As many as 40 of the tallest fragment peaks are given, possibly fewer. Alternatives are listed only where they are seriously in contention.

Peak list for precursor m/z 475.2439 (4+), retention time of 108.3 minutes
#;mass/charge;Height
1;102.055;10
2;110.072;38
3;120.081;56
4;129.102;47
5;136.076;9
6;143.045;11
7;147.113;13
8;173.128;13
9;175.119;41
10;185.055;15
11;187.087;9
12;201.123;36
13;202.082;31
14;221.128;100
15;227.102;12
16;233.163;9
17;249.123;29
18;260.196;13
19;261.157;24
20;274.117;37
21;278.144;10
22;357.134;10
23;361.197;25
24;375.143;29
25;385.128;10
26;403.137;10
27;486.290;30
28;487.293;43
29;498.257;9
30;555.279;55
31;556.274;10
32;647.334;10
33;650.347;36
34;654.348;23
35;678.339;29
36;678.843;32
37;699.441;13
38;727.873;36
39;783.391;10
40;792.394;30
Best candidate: LSNEVSRLESEVGHWR
Estimated confidence: confident
Also possible: none
Elemental formula: C81H128N26O27
Mass error: +1.2 ppm
Matched intensity: 39%
Bond coverage: 10 of 15
Protein match: Thyroid receptor-interacting protein 11 (TRIP11, Q15643)
Fragment ions: 102.055 = imm(E), 110.072 = imm(H), 173.128 = a2+, 175.119 = y1+, 201.123 = b2+, 278.144 = y4++, 361.197 = y2+, 498.257 = y3+, 555.279 = y4+, 654.348 = y5+, 678.339 = y11++, 678.843 = y11++ isotope, 727.873 = y12++, 783.391 = y6+, 792.394 = y13++

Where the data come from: The sample is from Homo sapiens. The sample: strain: ZR-75-1; material: cultured breast cancer cells; health: breast carcinoma cell line; method: label-free LC-MS/MS, Q Exactive. The proteins underwent trypsin digestion. Precursors were fragmented using HCD.